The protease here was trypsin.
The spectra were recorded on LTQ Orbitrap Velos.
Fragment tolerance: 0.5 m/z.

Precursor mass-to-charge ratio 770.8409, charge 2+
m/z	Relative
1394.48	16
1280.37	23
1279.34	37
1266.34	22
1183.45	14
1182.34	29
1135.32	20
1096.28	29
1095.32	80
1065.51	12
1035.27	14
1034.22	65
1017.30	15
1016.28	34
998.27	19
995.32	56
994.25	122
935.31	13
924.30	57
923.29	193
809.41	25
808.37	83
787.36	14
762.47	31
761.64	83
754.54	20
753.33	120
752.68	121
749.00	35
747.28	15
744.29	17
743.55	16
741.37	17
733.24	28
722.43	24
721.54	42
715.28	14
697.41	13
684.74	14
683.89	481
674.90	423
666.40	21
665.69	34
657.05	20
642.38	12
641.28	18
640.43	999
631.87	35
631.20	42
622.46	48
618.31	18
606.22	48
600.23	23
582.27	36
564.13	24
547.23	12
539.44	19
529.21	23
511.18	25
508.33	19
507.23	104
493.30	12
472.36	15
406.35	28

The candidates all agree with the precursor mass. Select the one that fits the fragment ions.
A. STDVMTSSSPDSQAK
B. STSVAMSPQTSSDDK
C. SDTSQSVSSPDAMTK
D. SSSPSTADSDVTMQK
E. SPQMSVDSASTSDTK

Option D.

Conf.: 99%
Assigned peaks: 640.43 [y12^2+], 683.89 [y13^2+], 674.90 [y13-H2O^2+], 923.29 [y8], 994.25 [y9], 507.23 [y4], 808.37 [y7], 761.64 [parent-H2O^2+], 1095.32 [y10], 1034.22 [b11], 924.30 [y8 iso1], 995.32 [y9 iso1], 606.22 [y5], 1279.34 [y12], 1016.28 [b11-H2O], 1182.34 [y11], 1096.28 [y10 iso1], 733.24 [b8], 809.41 [y7 iso1], 600.23 [b7-H2O], 1280.37 [y12 iso1], 529.21 [b6-H2O], 1266.34 [b13], 508.33 [y4 iso1], 1017.30 [b11-H2O iso1], 1183.45 [y11 iso1], 1035.27 [b11 iso1]